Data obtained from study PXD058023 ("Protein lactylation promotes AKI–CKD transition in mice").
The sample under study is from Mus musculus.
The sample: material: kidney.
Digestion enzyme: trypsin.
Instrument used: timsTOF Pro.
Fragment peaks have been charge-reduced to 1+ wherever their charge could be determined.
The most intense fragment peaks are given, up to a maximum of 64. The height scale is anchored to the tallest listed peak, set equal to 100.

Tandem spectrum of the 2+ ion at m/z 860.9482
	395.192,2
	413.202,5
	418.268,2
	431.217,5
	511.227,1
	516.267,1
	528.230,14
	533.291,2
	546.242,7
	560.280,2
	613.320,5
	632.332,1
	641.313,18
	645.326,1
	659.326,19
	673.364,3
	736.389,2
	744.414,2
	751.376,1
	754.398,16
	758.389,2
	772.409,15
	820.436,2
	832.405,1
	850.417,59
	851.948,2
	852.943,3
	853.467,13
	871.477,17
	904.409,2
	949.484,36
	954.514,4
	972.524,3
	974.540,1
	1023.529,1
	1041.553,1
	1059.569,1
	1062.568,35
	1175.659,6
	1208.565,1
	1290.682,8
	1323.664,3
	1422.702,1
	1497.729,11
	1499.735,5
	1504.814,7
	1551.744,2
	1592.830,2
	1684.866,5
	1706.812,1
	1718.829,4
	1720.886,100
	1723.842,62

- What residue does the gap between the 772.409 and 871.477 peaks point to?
  With a residue mass of 99.068, valine (V) matches the gap of 99.068.

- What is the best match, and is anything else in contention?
  ESK[+86.0368]DILVTSEDGITK 90%

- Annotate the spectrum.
  - 413.202: b_3-18
- 418.268: y_4
- 431.217: b_3
- 516.267: y_5-17
- 528.230: b_4-18
- 533.291: y_5
- 546.242: b_4
- 641.313: b_5-18
- 659.326: b_5
- 744.414: a_6
- 754.398: b_6-18
- 772.409: b_6
- 832.405: y_8-18
- 850.417: y_8
- 851.948: parent-18^2+
- 853.467: b_7-18
- 871.477: b_7
- 949.484: y_9
- 954.514: b_8-18
- 972.524: b_8
- 1041.553: b_9-18
- 1059.569: b_9
- 1062.568: y_10
- 1175.659: y_11
- 1290.682: y_12
- 1504.814: y_13
- 1720.886: parent

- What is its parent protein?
  Enoyl-CoA delta isomerase 3, peroxisomal (Eci3, Q78JN3), residues 60 to 74; the same sequence is also encoded elsewhere (other genes: 1).

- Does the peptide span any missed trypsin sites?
  None present.

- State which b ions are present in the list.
  b3, b4, b5, b6, b7, b8 and b9.